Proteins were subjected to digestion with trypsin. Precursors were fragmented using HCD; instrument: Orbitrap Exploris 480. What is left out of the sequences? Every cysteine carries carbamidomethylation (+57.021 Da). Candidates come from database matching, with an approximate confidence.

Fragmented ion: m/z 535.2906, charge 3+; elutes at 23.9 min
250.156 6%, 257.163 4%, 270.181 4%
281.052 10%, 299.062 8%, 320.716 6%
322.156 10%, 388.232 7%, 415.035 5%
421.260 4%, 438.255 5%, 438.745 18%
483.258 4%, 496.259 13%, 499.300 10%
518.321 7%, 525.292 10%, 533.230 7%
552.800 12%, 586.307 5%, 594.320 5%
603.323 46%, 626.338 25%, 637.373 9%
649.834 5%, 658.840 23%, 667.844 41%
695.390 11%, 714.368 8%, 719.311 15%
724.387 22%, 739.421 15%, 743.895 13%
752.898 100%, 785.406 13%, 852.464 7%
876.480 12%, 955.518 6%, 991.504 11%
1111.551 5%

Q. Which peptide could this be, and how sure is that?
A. {"VGLETLDHLTHNVR": "almost certain"}

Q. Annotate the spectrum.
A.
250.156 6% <n/a>, 257.163 4% <y2-17>, 270.181 4% <b3>
281.052 10% <n/a>, 299.062 8% <n/a>, 320.716 6% <n/a>
322.156 10% <n/a>, 388.232 7% <y3>, 415.035 5% <n/a>
421.260 4% <n/a>, 438.255 5% <n/a>, 438.745 18% <y7^2>
483.258 4% <y12^3>, 496.259 13% <y8^2>, 499.300 10% <n/a>
518.321 7% <n/a>, 525.292 10% <y4>, 533.230 7% <n/a>
552.800 12% <y9^2>, 586.307 5% <n/a>, 594.320 5% <y10-18^2>
603.323 46% <y10^2>, 626.338 25% <y5>, 637.373 9% <n/a>
649.834 5% <n/a>, 658.840 23% <y11-18^2>, 667.844 41% <y11^2>
695.390 11% <n/a>, 714.368 8% <n/a>, 719.311 15% <n/a>
724.387 22% <y12^2>, 739.421 15% <y6>, 743.895 13% <y13-18^2>
752.898 100% <y13^2>, 785.406 13% <n/a>, 852.464 7% <n/a>
876.480 12% <y7>, 955.518 6% <n/a>, 991.504 11% <y8>
1111.551 5% <n/a>